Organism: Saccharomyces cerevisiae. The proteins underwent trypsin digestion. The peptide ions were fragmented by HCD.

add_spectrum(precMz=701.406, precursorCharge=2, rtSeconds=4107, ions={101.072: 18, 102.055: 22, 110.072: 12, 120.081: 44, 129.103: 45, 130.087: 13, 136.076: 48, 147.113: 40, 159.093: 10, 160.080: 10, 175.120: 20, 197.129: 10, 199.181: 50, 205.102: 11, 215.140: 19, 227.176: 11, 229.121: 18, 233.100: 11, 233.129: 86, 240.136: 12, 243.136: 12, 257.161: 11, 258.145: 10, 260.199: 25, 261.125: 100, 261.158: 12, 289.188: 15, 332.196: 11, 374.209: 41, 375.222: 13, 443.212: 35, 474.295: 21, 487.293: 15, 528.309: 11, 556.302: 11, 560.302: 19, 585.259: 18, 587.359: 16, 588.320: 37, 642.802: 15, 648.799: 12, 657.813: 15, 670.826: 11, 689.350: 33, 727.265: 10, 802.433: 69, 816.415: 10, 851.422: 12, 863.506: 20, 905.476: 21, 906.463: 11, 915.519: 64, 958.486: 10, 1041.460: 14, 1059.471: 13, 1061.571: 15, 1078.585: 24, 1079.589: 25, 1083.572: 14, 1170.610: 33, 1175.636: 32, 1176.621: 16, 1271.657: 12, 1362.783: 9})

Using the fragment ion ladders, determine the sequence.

For the precursor at m/z 701.406 in charge state 2+, the neutral mass is 1400.797 Da.

y ions, from the C-terminus, starting at water plus a proton (19.018):
y1 147.113: +128.095 = K
y3 289.188: +142.075 = perhaps A + A
y(n) 560.302: +271.114 = a gap that fits D + R (order open)
y(n) 689.350: +129.048 = E
y(n) 802.433: +113.083 = L/I
y(n) 915.519: +113.086 = L/I
y(n) 1078.585: +163.066 = Y
y(n) 1175.636: +97.051 = P
Going from the last y ion to the whole peptide (MH+): 226.17 = perhaps L/I + L/I

b ladder (N-terminus first), start = proton (1.007):
b2 227.176: +226.169 = perhaps L/I + L/I
b4 487.293: +260.117 = a gap that fits L/I + M(+15.99), or P + Y (order open)

Sequence with mass gaps: [226.169 Da]PYLLE[271.114 Da][142.075 Da]K. L is written for L/I.

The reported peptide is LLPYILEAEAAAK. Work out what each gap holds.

226.169: LL, 226.168 by calculation
271.114: AEA, 271.117 by calculation
142.075: AA, 142.074 by calculation
Its calculated mass is 1400.792 Da, and the precursor gives 1400.797.

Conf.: near certain
Fragment annotation: y1 at 147.113, y3 at 289.188, y6 at 560.302, y7 at 689.350, y8 at 802.433, y9 at 915.519, y10 at 1078.585, y11 at 1175.636, y11^2 at 588.320, b2 at 227.176, b4 at 487.293, y1-H2O at 129.103, y1-NH3 at 130.087, a2 at 199.181, internal LPY at 374.209, internal LEAE at 443.212, Imm-E at 102.055, Imm-Y at 136.076, y10+i at 1079.589